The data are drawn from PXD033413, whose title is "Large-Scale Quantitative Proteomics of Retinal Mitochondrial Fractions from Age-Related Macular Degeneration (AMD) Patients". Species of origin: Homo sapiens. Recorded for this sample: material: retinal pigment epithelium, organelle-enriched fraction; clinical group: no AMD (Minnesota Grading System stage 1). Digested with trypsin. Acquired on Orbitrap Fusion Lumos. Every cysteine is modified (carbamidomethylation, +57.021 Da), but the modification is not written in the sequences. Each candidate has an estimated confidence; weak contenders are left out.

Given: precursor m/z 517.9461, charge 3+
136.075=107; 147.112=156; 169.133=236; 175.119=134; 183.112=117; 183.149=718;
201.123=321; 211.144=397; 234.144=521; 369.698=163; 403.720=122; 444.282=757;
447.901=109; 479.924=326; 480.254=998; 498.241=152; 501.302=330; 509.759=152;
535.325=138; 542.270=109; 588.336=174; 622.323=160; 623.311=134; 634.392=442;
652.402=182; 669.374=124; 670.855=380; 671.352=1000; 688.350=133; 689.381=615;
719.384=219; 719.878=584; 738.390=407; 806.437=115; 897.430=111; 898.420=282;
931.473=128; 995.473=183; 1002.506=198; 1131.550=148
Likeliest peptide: IPPLQ(+0.98)ADKEDPISK
Confidence: 0.98
Mods: deamidation on Q5
Formula: C69H114N16O24
Backbone bonds with an ion: 9 of 13
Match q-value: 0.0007
Organism: Homo sapiens
Precursor neutral mass: 1550.816 Da
Marked peaks:
147.112,y1
183.112,int(IS-H2O)
183.149,a2
201.123,int(IS)
211.144,b2
234.144,y2
444.282,y4
447.901,y12³⁺
480.254,y13³⁺
671.352,y12²⁺
688.350,y6
719.878,y13²⁺
931.473,y8
1002.506,y9
1131.550,y10